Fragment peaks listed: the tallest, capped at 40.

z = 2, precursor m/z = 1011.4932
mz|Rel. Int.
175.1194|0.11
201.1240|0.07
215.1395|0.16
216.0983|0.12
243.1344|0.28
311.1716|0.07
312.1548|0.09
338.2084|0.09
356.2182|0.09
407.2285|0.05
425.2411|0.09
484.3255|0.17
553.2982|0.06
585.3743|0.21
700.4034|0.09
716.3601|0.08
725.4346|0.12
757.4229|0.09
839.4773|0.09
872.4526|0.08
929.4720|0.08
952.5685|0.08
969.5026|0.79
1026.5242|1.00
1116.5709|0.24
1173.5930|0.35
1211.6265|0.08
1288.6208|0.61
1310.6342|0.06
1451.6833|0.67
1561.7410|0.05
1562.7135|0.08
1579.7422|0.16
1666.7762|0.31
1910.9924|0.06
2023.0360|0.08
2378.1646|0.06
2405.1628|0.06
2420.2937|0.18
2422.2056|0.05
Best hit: ELLSQYDFPGDD(cam)TPIVR - 40%; else ELLSQYDFPGD(cam)DTPIVR - 30%
Annotation for the leading candidate: 175.1194 -> y1 | 201.1240 -> internal-LS | 215.1395 -> a2 | 216.0983 -> internal-SQ | 243.1344 -> b2 | 338.2084 -> b3-H2O | 356.2182 -> b3 | 425.2411 -> b4-H2O | 484.3255 -> y4 | 553.2982 -> b5-H2O | 585.3743 -> y5 | 716.3601 -> b6-H2O | 757.4229 -> y6 | 872.4526 -> y7 | 929.4720 -> y8 | 1026.5242 -> y9 | 1173.5930 -> y10 | 1288.6208 -> y11 | 1451.6833 -> y12 | 1561.7410 -> y13-H2O | 1562.7135 -> y13-NH3 | 1579.7422 -> y13 | 1666.7762 -> y14

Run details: The sample analysed here came from Enterobacter cloacae. The sample: strain: ATCC 23355; material: cell lysate; extract: streptavidin enrichment of click-labelled proteins. Protease: trypsin. Instrument: Q Exactive Plus. The software merged each recognised isotope cluster into one peak at charge 1.